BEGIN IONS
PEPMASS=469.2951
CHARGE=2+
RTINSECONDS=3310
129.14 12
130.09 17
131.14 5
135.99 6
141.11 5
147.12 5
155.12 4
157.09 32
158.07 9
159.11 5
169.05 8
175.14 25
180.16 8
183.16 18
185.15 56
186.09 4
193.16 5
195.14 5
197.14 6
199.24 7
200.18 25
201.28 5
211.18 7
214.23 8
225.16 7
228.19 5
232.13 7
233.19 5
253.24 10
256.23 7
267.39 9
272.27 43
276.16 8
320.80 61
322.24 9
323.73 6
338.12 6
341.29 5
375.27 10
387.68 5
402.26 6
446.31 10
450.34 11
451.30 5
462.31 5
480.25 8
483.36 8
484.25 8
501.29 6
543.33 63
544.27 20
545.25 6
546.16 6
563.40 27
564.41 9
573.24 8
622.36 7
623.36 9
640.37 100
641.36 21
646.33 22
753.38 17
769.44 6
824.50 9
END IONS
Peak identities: [(175.14, "y1"), (375.27, "y3"), (446.31, "y4"), (543.33, "y5"), (272.27, "y5++"), (640.37, "y6"), (320.80, "y6++"), (753.38, "y7"), (824.50, "y8"), (185.15, "b2"), (563.40, "b6"), (622.36, "y6-H2O"), (623.36, "y6-NH3"), (157.09, "a2 or y1-H2O"), (544.27, "y5 isotope"), (564.41, "b6 isotope"), (641.36, "y6 isotope")]
Proposed peptides: {"IALPPALSR": "99%"}
Chemical formula: C43H76N12O11
Mass error: -0.0 ppm
Backbone bonds with an ion: 7 of 8
Protein match: Riboflavin synthase (ribE, A0QWU9)
Protein positions: 123-131
Taxon: Mycolicibacterium smegmatis
Residues the ladder does not order: L7-S8

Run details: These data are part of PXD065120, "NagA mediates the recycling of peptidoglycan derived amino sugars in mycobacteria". The sample under study is from Mycolicibacterium smegmatis. Recorded for this sample: material: whole cells; medium: Middlebrook 7H9; time: mid-exponential phase (OD600 0.8); genotype: wild type. The digestion used trypsin. The peptides were measured on Orbitrap Fusion. Fragment m/z values are accurate only to about 0.5.